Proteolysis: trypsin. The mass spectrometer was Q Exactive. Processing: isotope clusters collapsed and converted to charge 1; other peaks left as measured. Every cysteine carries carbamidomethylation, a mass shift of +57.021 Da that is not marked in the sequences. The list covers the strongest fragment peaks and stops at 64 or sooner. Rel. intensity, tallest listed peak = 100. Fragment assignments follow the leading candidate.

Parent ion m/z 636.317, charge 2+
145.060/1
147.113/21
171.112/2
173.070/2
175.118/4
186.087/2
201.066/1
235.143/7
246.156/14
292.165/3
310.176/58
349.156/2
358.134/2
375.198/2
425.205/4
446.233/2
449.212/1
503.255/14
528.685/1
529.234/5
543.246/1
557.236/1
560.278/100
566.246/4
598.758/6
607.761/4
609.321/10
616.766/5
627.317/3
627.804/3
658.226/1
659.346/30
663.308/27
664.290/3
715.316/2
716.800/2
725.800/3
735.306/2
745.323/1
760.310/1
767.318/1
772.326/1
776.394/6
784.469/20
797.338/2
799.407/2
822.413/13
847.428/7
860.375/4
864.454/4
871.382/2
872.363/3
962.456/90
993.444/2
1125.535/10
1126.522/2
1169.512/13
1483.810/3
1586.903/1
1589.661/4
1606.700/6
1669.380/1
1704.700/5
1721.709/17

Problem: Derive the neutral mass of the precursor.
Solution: (m/z − 1.00728) × 2 = 1270.619 Da.

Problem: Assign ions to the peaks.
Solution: 147.113: y1, 310.176: y2, 425.205: y3, 609.321: y5, 449.212: b3, 663.308: b5, 776.394: b6, 847.428: b7, 962.456: b8, 292.165: y2-H2O, 627.317: precursor-H2O(2+), 627.804: precursor-NH3(2+)

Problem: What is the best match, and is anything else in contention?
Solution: RYEVDIAN(deam)YK
Confidence in the match: 99%
Other possibilities: none close

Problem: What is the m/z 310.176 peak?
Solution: That's y2 at m/z 310.176, in other words the last 2 residues (YK), charge 1+.

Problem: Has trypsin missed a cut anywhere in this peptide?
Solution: After R1; 1 in total.

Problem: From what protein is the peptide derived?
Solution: HMG box domain-containing protein (hmg-1.1, G5EFV4), residues 83 to 92.